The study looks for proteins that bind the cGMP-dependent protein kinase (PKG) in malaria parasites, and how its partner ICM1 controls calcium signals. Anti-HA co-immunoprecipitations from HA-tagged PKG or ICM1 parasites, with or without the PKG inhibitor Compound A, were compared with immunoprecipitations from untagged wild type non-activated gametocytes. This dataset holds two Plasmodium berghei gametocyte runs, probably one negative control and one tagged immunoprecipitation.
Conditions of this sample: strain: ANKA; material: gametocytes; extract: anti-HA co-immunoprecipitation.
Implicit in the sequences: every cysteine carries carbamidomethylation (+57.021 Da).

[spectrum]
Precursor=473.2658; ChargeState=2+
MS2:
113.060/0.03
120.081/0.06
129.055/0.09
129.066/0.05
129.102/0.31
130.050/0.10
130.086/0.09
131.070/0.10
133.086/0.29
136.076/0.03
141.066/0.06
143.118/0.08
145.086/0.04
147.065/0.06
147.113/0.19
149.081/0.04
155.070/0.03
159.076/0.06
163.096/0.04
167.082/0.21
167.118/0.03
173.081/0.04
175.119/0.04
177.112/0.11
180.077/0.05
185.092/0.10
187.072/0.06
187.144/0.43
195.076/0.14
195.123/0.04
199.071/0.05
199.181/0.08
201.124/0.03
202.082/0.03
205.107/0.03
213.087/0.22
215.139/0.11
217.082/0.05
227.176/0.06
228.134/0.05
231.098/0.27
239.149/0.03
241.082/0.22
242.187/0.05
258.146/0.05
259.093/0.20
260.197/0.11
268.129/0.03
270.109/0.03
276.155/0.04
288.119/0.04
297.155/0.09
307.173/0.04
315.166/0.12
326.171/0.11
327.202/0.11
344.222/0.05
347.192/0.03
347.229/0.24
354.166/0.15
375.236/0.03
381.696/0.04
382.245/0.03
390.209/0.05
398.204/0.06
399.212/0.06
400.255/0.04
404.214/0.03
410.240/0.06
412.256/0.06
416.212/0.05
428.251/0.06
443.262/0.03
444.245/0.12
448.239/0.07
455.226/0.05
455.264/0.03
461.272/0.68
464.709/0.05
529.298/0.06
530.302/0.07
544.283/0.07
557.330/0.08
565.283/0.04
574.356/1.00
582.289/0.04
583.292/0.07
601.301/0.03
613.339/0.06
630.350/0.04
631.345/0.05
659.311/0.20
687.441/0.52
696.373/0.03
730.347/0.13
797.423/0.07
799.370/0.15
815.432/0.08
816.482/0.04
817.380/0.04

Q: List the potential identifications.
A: EQ[+0.9840]IINISK, highly likely; alternatively EQ[+0.9840]IINSIK, less likely
The order of two neighbouring residues is in doubt.

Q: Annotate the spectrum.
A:
y1-H2O: 129.102
y1-NH3: 130.086
y1: 147.113
a2: 231.098
b2-H2O: 241.082
b2: 259.093
NIS-H2O internal: 297.155
NIS internal: 315.166
y6++: 344.222
y3: 347.229
b3-H2O: 354.166
INIS internal: 428.251
y4-H2O: 443.262
y4-NH3: 444.245
y4: 461.272
y5-NH3: 557.330
y5: 574.356
y6: 687.441
y7: 816.482

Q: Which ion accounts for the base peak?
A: The annotation at m/z 574.356 is y5, which stands for the last 5 residues (INISK), charge 1+.

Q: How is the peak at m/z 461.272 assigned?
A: At m/z 461.272: y4, corresponding to the last 4 residues (NISK), charge 1+.